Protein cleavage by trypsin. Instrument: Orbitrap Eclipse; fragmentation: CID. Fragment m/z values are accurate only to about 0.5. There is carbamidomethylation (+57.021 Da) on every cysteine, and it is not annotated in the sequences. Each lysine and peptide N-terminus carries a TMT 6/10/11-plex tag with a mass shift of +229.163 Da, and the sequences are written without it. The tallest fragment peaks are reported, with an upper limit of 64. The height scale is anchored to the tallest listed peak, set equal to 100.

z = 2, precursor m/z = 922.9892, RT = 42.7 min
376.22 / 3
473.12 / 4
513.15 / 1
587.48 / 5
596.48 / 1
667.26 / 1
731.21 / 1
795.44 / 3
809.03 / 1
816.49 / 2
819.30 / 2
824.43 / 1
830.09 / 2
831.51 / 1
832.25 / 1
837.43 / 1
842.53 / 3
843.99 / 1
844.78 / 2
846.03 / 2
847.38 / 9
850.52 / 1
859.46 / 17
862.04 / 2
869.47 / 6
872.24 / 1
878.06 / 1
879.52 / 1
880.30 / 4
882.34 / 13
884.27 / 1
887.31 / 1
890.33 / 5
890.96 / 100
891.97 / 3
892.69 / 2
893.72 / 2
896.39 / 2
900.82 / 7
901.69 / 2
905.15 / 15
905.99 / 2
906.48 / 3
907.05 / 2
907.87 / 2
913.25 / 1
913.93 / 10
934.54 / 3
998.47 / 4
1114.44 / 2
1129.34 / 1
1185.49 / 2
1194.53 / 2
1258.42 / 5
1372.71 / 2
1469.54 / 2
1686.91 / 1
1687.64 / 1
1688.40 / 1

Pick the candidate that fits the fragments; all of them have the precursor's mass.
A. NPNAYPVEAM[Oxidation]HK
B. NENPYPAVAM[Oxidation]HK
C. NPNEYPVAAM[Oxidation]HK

Answer: B
The b and y ion matches total 6 for A, 14 for B and 9 for C.

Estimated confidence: confident, 99%
Assignments: precursor-H2O++ = 913.93, b5+ = 847.38, y9+ = 1258.42, b2+ = 473.12, y1+ = 376.22, b11+ = 1469.54, b8+ = 1114.44, a5+ = 819.30